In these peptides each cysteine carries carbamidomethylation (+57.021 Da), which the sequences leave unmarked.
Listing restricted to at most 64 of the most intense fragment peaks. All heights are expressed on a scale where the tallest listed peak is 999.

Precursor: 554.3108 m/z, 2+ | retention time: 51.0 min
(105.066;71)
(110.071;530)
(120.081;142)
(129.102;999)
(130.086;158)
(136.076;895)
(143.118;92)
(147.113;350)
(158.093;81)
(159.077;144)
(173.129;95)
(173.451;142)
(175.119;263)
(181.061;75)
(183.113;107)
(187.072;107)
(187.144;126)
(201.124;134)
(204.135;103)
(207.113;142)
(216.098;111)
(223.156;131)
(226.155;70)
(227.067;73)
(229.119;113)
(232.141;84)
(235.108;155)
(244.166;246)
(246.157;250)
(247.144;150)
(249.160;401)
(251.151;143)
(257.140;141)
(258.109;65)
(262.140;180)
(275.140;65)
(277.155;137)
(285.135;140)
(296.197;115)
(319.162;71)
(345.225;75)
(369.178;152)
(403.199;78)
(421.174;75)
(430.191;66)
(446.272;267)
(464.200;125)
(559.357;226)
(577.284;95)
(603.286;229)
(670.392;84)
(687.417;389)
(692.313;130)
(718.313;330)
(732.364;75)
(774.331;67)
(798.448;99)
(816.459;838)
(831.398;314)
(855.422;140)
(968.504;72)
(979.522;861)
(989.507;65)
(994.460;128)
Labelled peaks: y1 = 175.12, y2 = 232.14, y3 = 345.23, y4 = 446.27, y5 = 559.36, y6 = 687.42, y7 = 816.46, y8 = 979.52, b4++ = 275.14, y1-NH3 = 158.09, y6-NH3 = 670.39, y7-H2O = 798.45, b3-H2O = 403.20, int(YEQ) = 421.17, immonium Y = 136.08
Putative peptide: KYEQITLGR
Conf.: 0.99
Also possible: none found
Modified residues: none
Chemical formula: C49H82N14O15
Monoisotopic mass: 1106.6084 Da
Explained intensity: 35%
Bond coverage: 8 of 8
Residues whose order the peaks leave open: none

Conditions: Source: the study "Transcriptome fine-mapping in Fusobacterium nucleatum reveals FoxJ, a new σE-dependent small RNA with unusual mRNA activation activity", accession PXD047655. The sample was sourced from Fusobacterium nucleatum subsp. nucleatum ATCC 23726. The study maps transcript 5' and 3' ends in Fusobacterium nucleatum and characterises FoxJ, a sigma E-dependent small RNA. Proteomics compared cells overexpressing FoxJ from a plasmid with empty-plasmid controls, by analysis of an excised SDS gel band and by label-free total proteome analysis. Recorded for this sample: strain: ATCC 23726; material: cells; genome: NZ_CP028109.1. Digested with trypsin. The instrument in this experiment was Orbitrap Fusion; ions were fragmented by HCD.